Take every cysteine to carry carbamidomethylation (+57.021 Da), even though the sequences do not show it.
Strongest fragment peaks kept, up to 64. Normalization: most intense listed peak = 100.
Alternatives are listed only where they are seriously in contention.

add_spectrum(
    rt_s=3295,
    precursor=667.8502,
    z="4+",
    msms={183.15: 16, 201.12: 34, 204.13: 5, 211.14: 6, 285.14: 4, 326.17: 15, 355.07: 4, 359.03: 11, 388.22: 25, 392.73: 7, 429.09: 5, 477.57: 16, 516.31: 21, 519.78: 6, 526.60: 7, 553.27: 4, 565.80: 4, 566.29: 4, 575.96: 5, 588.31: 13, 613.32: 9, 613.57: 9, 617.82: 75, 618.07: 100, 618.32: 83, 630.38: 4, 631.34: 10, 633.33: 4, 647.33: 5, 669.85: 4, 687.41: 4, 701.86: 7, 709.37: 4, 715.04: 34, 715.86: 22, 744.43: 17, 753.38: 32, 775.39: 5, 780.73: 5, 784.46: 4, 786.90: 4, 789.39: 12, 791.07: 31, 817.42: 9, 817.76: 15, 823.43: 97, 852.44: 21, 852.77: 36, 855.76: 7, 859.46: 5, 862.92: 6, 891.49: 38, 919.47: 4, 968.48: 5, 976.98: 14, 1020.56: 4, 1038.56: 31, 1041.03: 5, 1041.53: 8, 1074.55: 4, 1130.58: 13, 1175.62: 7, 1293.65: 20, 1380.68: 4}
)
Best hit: LSPLDIRETASFYHFFLDKPSGK 99%
Calculated mass: 2667.3697 Da
Precursor mass error: +0.8 ppm
Order taken from the database: I6-A10, S11-F12, P20-S21, G22-K23
Peak annotations: 204.13 [y2 +GK] | 388.22 [y4 +PS] | 516.31 [y5 +K] | 631.34 [y6 +D] | 744.43 [y7 +L] | 891.49 [y8 +F] | 1038.56 [y9 +F] | 519.78 [y9++] | 1175.62 [y10 +H] | 588.31 [y10++] | 669.85 [y11++ +Y] | 786.90 [y13++ +SF] | 715.04 [y18+++] | 753.38 [y19+++ +D] | 791.07 [y20+++ +L] | 823.43 [y21+++ +P] | 617.82 [y21++++] | 852.44 [y22+++ +S] | 201.12 [b2 +LS] | 1020.56 [y9-H2O] | 183.15 [internal PL-CO] | 211.14 [internal PL] | 285.14 [internal HF] | 326.17 [internal PLD] | 618.07 [y21++++ M+1] | 618.32 [y21++++ M+2] | 852.77 [y22+++ M+1]

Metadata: Derived from Cupriavidus necator H16. Experimental condition: strain: H16 (DSM 428); genome: GCA_000009285.2; material: whole cells; setting: chemostat steady state; medium: minimal medium, ammonium limitation (fructose carbon source); dilution rate: 0.25 per hour. The peptides result from digestion with trypsin. Acquisition: HCD on Q Exactive HF.